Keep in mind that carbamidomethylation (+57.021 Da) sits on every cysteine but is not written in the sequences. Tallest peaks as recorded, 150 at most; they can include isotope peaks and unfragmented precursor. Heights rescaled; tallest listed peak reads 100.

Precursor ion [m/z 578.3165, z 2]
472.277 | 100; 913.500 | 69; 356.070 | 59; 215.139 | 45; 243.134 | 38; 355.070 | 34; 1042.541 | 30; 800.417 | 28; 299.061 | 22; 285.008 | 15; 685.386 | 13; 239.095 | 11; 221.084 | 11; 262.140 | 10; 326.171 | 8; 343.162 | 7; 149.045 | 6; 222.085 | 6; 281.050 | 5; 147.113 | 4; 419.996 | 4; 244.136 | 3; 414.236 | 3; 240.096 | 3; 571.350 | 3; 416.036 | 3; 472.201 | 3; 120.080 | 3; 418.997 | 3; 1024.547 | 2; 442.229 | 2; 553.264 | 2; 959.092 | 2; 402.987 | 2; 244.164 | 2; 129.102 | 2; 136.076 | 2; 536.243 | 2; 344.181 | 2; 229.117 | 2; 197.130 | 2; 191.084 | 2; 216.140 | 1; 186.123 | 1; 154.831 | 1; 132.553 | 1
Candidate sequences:
* IELDNVPLDK, probability 0.60
* IELDNVPIDK, probability 0.35
What each peak is for the first candidate: 147.113 -> y1 | 262.140 -> y2 | 472.277 -> y4 | 571.350 -> y5 | 685.386 -> y6 | 800.417 -> y7 | 913.500 -> y8 | 1042.541 -> y9 | 243.134 -> b2 | 129.102 -> y1-H2O | 215.139 -> a2 | 197.130 -> internal-VP | 229.117 -> internal-LD | 326.171 -> internal-PLD | 343.162 -> internal-LDN | 442.229 -> internal-LDNV | 472.201 -> internal-ELDN | 244.136 -> b2 isotope

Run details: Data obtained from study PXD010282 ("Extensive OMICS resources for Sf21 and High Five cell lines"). Species listed for the study: Spodoptera frugiperda and Trichoplusia ni. The sample: strain: High Five; material: cells; extract: tryptic peptides, high pH reversed-phase prefractionated; method: MaxQuant Andromeda peak list, HCD FTMS. Proteins were digested with trypsin. Peaks come from MaxQuant's processed lists, in which most multiply charged fragments are given as 1+.